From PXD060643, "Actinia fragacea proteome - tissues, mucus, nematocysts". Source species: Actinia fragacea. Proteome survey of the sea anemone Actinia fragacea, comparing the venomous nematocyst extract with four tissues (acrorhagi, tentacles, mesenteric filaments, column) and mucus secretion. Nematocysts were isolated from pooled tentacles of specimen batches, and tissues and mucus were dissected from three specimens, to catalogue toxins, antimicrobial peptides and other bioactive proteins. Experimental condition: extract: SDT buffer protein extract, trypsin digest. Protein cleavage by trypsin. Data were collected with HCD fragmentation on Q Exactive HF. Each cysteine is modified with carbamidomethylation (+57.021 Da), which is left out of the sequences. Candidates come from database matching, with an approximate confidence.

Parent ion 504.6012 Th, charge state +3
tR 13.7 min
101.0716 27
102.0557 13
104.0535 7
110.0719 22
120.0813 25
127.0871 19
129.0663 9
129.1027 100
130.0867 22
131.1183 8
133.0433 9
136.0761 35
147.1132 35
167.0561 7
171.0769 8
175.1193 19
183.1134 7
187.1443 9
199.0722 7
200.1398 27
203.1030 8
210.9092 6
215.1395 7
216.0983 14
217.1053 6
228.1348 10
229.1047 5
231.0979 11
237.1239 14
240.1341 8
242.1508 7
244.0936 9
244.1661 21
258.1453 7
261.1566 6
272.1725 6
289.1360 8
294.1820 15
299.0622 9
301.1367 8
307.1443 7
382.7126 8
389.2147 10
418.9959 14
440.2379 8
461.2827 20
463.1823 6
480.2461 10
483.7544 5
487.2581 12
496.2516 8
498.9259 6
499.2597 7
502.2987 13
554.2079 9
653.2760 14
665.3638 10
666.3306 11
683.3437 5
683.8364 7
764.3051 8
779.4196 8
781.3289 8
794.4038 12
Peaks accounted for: 101.0716 immonium Q, 102.0557 immonium E, 120.0813 immonium F, 129.1027 y1-H2O, 130.0867 y1-NH3, 136.0761 immonium Y, 147.1132 y1, 240.1341 b2-NH3, 294.1820 y2, 480.2461 y4, 498.9259 precursor-NH3+++, 499.2597 precursor-NH3+++ 13C, 683.3437 b11++, 683.8364 y11-NH3++
Rank 1: KQLNEQYKGEFK
Chance of being right: 90%
Elemental formula: C68H106N18O21
Monoisotopic mass: 1510.7780 Da
Precursor mass error: +2.5 ppm
Matched intensity: 38%
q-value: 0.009
Precursor neutral mass: 1510.782 Da